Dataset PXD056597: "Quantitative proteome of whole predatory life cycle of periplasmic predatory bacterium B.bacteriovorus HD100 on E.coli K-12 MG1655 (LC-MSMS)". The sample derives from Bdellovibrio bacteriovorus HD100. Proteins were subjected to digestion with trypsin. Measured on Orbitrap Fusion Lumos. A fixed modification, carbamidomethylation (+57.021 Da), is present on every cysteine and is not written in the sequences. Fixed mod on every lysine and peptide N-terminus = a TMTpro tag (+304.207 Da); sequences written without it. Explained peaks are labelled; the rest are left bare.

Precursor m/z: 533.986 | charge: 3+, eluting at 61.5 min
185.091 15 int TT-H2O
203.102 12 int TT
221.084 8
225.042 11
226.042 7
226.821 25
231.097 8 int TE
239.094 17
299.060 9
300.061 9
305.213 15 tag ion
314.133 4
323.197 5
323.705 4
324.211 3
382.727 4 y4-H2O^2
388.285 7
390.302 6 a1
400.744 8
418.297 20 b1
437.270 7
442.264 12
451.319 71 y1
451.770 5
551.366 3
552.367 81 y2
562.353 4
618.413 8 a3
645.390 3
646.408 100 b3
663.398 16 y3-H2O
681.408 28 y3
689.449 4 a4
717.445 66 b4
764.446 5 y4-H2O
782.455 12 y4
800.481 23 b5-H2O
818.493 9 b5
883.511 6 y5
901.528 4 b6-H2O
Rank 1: IDLATTETK - 99%
Molecular formula: C58[13C]14H124N12[15N]4O23 | Intensity explained: 77% | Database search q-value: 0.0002 | Observed mass: 1598.936 Da